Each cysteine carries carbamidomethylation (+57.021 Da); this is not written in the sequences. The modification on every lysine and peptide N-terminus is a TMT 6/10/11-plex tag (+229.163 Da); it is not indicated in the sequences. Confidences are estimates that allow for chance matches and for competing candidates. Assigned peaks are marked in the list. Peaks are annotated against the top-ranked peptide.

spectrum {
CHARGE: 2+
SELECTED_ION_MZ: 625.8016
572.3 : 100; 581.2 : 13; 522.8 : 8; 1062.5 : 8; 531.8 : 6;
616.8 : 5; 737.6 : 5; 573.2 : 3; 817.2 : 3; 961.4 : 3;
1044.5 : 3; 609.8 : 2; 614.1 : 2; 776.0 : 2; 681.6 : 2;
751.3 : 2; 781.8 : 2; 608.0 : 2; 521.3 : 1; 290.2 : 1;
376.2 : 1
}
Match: unassigned

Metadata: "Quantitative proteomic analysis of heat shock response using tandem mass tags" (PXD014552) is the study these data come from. Organism of origin: Saccharomyces cerevisiae. Fragment masses are of low resolution, good to about 0.5 m/z.